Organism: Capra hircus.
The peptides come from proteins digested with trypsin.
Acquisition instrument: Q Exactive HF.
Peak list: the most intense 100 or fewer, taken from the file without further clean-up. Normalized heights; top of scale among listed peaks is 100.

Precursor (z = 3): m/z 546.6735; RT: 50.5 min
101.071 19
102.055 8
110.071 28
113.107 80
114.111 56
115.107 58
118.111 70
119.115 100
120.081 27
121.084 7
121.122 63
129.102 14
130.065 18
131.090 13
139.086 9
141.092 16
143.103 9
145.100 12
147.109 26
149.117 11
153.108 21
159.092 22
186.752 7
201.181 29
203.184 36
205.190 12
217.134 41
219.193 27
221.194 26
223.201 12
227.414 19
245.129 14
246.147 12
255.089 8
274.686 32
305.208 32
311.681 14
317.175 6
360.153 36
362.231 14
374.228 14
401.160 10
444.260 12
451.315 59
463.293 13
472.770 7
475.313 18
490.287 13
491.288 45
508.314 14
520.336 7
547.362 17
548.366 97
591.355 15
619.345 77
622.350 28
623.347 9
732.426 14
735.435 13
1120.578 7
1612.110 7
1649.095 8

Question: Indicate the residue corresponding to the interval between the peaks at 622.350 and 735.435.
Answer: Gap of 113.085 observed, consistent with residue mass 113.084 for leucine or isoleucine (L/I).

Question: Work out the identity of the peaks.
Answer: [(451.315, "y1 +K(itraq8)"), (548.366, "y2 +P"), (274.686, "y2^2"), (362.231, "b1 +(itraq8)-G"), (475.313, "b2 +L"), (622.350, "b3 +M(ox)"), (735.435, "b4 +I"), (102.055, "Imm-E"), (305.208, "intact tag"), (113.107, "reporter"), (114.111, "reporter"), (115.107, "reporter"), (118.111, "reporter"), (119.115, "reporter"), (121.122, "reporter"), (623.347, "b3+i")]

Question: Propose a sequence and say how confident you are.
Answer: (itraq8)-GLM(ox)ILELPK(itraq8) (99%)

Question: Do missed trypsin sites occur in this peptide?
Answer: Zero.

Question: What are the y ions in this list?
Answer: y1 and y2.

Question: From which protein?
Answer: Nucleoporin 88 (NUP88, A0A452FSU5), residues 131 to 139; the same sequence is also encoded elsewhere (other genes: 1).